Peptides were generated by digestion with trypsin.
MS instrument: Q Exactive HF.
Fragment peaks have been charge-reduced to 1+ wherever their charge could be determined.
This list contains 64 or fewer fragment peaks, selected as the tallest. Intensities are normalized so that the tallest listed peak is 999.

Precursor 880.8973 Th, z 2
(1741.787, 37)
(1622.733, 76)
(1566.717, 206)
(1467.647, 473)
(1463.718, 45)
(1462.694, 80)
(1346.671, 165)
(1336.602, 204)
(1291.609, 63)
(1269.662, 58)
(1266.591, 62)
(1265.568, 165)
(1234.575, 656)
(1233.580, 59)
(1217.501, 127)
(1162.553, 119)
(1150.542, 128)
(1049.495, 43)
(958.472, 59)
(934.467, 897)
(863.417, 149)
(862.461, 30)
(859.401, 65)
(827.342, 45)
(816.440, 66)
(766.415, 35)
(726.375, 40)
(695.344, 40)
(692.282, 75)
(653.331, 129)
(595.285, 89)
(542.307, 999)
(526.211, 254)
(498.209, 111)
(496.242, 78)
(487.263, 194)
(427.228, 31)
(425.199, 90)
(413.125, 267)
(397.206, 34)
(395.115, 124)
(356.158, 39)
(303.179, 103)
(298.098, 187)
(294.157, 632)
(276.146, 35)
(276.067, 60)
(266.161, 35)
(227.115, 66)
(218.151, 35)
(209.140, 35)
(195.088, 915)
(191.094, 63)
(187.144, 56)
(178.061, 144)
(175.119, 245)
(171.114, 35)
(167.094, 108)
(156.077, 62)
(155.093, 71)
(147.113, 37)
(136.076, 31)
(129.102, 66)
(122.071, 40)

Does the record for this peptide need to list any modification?
No reportable modification.

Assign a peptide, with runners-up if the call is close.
{"GHVMADTDPLEYEQR": "high"}

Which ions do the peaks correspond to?
136.076 is immonium Y | 167.094 is a2 | 175.119 is y1 | 195.088 is b2 | 266.161 is a3 | 276.146 is b3-18 | 294.157 is b3 | 303.179 is y2 | 397.206 is a4 | 425.199 is b4 | 595.285 is y4 | 827.342 is b8 | 934.467 is y7 | 1049.495 is y8 | 1150.542 is y9 | 1265.568 is y10 | 1336.602 is y11 | 1467.647 is y12 | 1566.717 is y13

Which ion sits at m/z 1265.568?
That peak, m/z 1265.568, is y10: the last 10 residues (DTDPLEYEQR), charge 1+.

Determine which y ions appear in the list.
y1, y2, y4, y7, y8, y9, y10, y11, y12 and y13.

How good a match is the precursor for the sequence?
That is an error of -2.0 ppm, since the calculated m/z is 880.8991.